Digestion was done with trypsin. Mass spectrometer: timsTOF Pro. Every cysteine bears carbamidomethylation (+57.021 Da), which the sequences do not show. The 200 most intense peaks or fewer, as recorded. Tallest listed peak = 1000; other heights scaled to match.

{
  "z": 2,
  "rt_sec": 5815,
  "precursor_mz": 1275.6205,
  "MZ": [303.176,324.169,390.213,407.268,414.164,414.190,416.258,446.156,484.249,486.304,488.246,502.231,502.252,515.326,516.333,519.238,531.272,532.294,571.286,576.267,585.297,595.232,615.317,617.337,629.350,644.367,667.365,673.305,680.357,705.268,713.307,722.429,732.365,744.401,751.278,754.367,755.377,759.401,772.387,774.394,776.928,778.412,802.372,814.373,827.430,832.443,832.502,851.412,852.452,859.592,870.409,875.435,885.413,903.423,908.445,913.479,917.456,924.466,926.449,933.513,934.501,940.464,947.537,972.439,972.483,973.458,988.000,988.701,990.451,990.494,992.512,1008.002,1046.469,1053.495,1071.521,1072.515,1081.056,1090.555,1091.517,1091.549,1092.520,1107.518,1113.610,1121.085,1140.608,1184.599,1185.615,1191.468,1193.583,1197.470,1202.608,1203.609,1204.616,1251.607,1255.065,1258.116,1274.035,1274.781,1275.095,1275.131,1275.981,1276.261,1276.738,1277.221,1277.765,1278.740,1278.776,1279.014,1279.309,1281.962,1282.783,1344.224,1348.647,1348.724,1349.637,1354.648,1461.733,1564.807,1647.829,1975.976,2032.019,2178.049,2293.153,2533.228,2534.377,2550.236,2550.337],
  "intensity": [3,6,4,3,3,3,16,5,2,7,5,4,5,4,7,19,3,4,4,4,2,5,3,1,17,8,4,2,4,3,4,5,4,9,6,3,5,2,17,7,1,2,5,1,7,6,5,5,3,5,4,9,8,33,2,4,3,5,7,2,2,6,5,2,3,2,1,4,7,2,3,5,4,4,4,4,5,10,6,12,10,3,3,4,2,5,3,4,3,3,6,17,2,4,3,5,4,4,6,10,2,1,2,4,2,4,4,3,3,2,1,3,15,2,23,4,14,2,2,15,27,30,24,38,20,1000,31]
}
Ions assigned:
* 303.176 = y(2) +QR
* 416.258 = y(3) +L
* 515.326 = y(4) +V
* 644.367 = y(5) +E
* 759.401 = y(6) +D
* 1251.607 = y(10)
* 1348.647 = y(11) +P
* 1461.733 = y(12) +L
* 1647.829 = y(14) +SV
* 988.000 = y(17)^2+ +PVM
* 2032.019 = y(18) +G
* 519.238 = b(4)
* 576.267 = b(5) +G
* 673.305 = b(6) +P
* 772.387 = b(7) +V
* 903.423 = b(8) +M
* 990.451 = b(9) +S
* 1202.608 = b(11) +VL
* 1008.002 = y(18)-NH3^2+
* 754.367 = b(7)-H2O
* 885.413 = b(8)-H2O
* 972.439 = b(9)-H2O
* 1071.521 = b(10)-H2O
* 1184.599 = b(11)-H2O
* 875.435 = a(8)
* 2550.236 = precursor
* 1072.515 = b(10)-H2O isotope
Proposed peptides:
#1 EEIFGPVMSVLPFDTEDEVLQR: fairly confident, 90%
Modified residues: none | Mass error: -3.7 ppm | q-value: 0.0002 | Observed mass: 2549.226 Da | Order not fixed by the main ion series: E1-F4, F13-E16, Q21-R22